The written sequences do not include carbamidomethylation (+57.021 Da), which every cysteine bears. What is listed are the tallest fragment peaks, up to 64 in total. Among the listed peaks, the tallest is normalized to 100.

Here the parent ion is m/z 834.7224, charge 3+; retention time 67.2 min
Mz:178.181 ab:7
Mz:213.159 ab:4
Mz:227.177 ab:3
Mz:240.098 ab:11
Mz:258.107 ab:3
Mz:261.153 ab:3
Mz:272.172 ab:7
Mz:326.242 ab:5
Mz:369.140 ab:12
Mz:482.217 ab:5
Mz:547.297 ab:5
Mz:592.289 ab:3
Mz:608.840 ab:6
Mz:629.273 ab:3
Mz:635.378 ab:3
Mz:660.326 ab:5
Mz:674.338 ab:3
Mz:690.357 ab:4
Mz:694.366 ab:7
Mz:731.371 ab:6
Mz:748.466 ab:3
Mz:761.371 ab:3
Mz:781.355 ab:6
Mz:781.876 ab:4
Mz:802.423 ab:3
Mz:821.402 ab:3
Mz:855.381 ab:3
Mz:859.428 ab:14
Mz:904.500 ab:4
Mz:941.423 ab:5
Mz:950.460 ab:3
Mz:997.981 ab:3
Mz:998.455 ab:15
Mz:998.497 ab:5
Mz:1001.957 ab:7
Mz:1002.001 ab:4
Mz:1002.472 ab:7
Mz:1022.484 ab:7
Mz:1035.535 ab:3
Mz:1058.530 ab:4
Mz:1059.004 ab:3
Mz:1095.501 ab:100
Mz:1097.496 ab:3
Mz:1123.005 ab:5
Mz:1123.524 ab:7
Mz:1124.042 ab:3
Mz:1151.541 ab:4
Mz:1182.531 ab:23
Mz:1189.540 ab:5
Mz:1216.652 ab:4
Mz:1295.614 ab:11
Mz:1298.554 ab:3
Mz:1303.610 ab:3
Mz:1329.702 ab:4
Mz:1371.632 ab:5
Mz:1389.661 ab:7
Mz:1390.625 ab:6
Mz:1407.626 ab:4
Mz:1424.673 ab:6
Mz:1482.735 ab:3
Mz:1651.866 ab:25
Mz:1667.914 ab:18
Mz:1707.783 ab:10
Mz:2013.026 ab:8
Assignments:
y2: 272.172
y4: 547.297
y5: 694.366
y8: 998.455
y9: 1095.501
y10: 1182.531
y11: 1295.614
y12: 1424.673
y16^2: 1001.957
y17^2: 1058.530
b2: 258.107
b7: 941.423
b13^2: 781.355
y12-17: 1407.626
b2-18: 240.098
b3-18: 369.140
b4-18: 482.217
b9-18: 1189.540
b10-17: 1303.610
b11-18: 1389.661
b11-17: 1390.625
Proposed peptide: EQELFFFHELSPGSCFFQPR
Reliability: near certain, 99%
Lower-ranked matches: none
Modified residues: only the fixed ones
Molecular formula: C117H160N28O32S
Error: -0.8 ppm
Share of listed intensity explained: 52%
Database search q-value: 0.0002
Taxon: Drosophila melanogaster
Probably mixed in: ILGTHIIGPGAGELINEAVLAM[+15.9949]EYGAAAEDVAR [z=4] - b2 227.177, y6 660.326, b7 748.466, y9 859.428, y10 1022.484

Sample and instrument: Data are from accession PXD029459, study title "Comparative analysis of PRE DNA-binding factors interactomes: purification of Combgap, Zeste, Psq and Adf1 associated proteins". Sample organism: Drosophila melanogaster. The sample: strain: S2 cells; material: nuclear extract; extract: immunoprecipitation eluate. For digestion, trypsin was used. Measured on Orbitrap Fusion Lumos.